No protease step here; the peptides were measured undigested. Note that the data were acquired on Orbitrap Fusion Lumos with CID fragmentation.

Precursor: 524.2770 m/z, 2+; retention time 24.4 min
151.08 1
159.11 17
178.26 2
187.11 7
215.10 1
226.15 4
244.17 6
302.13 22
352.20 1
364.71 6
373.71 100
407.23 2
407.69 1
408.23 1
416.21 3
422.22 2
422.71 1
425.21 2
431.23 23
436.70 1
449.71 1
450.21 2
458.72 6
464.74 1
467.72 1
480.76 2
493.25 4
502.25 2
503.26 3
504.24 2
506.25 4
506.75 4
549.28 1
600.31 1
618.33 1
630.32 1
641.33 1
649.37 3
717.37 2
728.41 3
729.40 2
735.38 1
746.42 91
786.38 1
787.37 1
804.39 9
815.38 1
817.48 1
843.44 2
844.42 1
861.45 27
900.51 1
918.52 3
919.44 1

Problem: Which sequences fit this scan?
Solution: {"SVDPKNYPK": "very high"}

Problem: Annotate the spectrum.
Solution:
373.71  y6++
746.42  y6
861.45  y7
431.23  y7++
302.13  b3
159.11  a2
804.39  b7
187.11  b2
244.17  y2
226.15  y2-H2O
503.26  y4-H2O
649.37  y5
504.24  y4-NH3
843.44  y7-H2O
480.76  y8++
407.23  y3
422.22  y7-H2O++
844.42  y7-NH3
422.71  y7-NH3++
641.33  b6
215.10  internal-VD
787.37  b7-NH3
786.38  b7-H2O
600.31  internal-PKNYP
Another precursor seems to contribute: TPNHVEHTL, 2+, precursor 524.26. Ions: b4 450.21, b5 549.28, y6 735.38, b7 815.38